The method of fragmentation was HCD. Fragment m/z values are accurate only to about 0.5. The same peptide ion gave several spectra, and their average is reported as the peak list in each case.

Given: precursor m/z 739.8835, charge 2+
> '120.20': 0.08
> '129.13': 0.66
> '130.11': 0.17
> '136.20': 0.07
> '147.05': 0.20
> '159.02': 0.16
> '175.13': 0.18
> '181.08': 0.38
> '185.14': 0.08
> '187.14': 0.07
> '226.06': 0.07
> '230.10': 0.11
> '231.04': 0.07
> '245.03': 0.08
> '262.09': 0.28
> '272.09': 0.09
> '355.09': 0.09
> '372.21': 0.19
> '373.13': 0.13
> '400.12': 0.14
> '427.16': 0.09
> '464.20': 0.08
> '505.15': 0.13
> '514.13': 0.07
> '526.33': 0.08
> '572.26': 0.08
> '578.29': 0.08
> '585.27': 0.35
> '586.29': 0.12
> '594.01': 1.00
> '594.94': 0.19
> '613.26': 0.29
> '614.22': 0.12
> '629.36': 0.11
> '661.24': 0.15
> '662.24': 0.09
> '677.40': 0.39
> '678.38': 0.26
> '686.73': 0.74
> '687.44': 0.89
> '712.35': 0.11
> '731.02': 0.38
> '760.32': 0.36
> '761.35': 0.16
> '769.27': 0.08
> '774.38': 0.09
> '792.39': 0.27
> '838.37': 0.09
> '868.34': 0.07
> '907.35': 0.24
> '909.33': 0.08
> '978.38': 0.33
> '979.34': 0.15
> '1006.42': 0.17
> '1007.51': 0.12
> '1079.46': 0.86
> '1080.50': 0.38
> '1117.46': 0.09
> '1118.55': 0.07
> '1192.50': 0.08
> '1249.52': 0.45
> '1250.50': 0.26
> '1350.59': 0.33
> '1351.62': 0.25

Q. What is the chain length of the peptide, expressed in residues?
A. Residues: 14.

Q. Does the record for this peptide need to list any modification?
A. The answer is no.

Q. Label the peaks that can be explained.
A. 175.13: y1 +R; 464.20: y4 +AAF; 578.29: y5 +N; 677.40: y6 +V; 792.39: y7 +D; 907.35: y8 +D; 978.38: y9 +A; 1079.46: y10 +T; 1192.50: y11 +I; 1249.52: y12 +G; 1350.59: y13 +T; 230.10: b2 +KT; 400.12: b4 +GI; 572.26: b6 +TA; 687.44: b7 +D; 372.21: a4; 774.38: y7-H2O or a8; 731.02: precursor-H2O++; 120.20: F immonium; 979.34: y9 iso1; 1080.50: y10 iso1; 1250.50: y12 iso1; 1351.62: y13 iso1

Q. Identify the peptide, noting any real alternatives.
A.
- KTGITADDVNAAFR (99%)

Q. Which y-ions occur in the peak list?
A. y1, y4, y5, y6, y7, y8, y9, y10, y11, y12 and y13.

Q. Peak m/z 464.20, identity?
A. It is y4 at m/z 464.20: the last 4 residues (AAFR), charge 1+.